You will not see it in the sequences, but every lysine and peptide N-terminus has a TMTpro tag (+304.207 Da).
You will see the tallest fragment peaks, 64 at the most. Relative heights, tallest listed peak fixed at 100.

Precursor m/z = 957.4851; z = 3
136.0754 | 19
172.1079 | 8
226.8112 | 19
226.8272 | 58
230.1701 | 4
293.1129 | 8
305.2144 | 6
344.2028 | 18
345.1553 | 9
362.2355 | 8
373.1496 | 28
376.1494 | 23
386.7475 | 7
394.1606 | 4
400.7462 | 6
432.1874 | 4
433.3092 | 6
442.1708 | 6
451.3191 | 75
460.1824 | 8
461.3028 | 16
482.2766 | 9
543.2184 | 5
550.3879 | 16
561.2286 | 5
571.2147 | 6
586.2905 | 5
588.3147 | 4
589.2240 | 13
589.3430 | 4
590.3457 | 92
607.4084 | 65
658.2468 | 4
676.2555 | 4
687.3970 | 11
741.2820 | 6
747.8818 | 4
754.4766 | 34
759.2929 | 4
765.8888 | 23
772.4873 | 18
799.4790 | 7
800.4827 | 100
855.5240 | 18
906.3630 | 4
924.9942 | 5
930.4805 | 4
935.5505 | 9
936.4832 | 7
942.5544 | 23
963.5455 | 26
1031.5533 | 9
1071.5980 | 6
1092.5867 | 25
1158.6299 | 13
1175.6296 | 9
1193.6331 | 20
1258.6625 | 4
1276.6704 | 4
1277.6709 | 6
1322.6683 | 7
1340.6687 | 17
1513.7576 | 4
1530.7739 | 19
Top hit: GVEPIYETM[Oxidation]PGW[Dioxidation]SESTFGVK - very likely, 90%
Modified residues: oxidation on M9 and dioxidation on W12
Monoisotopic mass: 2869.4341 Da
Precursor mass error: -0.2 ppm
Intensity explained: 77%
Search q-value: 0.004
Annotated peaks: 451.32 -> y1 | 550.39 -> y2 | 607.41 -> y3 | 754.48 -> y4 | 855.52 -> y5 | 942.55 -> y6 | 1071.60 -> y7 | 1158.63 -> y8 | 1530.77 -> y11 | 765.89 -> y11++ | 362.24 -> b1 | 461.30 -> b2 | 590.35 -> b3 | 687.40 -> b4 | 800.48 -> b5 | 963.55 -> b6 | 1092.59 -> b7 | 1193.63 -> b8 | 1340.67 -> b9 | 1513.76 -> y11-NH3 | 1175.63 -> b8-H2O | 1276.67 -> b9-CH4SO | 1322.67 -> b9-H2O | 433.31 -> a2 | 772.49 -> a5 | 935.55 -> a6 | 293.11 -> internal YE | 373.15 -> internal PGW[Dioxidation] | 376.15 -> internal YET-H2O | 394.16 -> internal YET | 460.18 -> internal PGW[Dioxidation]S | 589.22 -> internal PGW[Dioxidation]SE | 676.26 -> internal PGW[Dioxidation]SES | 136.08 -> imm Y | 305.21 -> intact tag | 1277.67 -> b9-CH4SO isotope

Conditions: The protein sample was treated with trypsin for digestion. The mass spectrometer was Orbitrap Fusion Lumos.